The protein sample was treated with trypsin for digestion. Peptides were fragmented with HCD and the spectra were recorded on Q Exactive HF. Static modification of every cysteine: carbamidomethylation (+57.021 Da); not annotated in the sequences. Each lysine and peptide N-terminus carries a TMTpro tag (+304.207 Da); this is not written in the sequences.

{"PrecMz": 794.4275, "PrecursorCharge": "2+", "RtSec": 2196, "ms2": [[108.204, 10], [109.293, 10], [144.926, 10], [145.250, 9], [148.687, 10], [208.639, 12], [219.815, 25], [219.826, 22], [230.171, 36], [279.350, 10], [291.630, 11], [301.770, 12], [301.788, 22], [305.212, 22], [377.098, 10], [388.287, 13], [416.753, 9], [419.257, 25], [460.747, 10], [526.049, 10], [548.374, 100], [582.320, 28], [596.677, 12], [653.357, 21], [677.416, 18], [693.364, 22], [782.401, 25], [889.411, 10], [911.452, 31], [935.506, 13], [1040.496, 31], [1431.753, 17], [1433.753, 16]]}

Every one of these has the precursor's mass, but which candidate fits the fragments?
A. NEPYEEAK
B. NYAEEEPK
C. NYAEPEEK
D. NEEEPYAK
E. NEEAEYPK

The peptide is NYAEEEPK (B). b and y ions matched: 1 for A, 9 for B, 5 for C, 1 for D and 3 for E.

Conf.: firm
Fragment annotation: 548.37 -> y2, 677.42 -> y3, 935.51 -> y5, 419.26 -> b1, 582.32 -> b2, 653.36 -> b3, 782.40 -> b4, 911.45 -> b5, 1040.50 -> b6, 305.21 -> whole tag